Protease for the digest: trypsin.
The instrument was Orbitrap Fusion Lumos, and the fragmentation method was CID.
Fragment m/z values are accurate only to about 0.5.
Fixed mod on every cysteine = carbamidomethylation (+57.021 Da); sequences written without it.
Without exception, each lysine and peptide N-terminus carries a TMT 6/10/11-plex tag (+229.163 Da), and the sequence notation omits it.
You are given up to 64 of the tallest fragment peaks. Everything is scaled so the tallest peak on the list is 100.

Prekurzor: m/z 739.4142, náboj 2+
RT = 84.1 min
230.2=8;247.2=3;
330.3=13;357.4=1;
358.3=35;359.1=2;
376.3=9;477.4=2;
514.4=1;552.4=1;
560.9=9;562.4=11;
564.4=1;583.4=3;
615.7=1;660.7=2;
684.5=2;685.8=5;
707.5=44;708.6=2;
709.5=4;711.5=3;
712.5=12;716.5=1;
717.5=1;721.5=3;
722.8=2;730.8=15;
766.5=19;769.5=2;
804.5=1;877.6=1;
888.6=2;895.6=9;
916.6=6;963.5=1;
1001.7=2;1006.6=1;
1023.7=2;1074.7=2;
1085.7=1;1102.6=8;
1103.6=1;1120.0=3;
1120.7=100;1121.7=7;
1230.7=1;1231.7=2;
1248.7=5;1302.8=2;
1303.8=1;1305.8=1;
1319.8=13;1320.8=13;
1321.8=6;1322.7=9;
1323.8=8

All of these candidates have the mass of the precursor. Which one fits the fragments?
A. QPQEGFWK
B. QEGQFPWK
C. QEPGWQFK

It is A, QPQEGFWK. Matches among the b and y ions: 14 for A, 7 for B and 5 for C.

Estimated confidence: 99%
Annotated peaks:
* 330.3 = a1
* 358.3 = b1
* 359.1 = b1 13C
* 376.3 = y1
* 560.9 = y7^2
* 562.4 = y2
* 583.4 = b3
* 684.5 = a4
* 709.5 = y3
* 712.5 = b4
* 730.8 = p-18^2
* 766.5 = y4
* 769.5 = b5
* 888.6 = a6
* 895.6 = y5
* 916.6 = b6
* 1023.7 = y6
* 1102.6 = b7
* 1120.7 = y7
* 1121.7 = y7 13C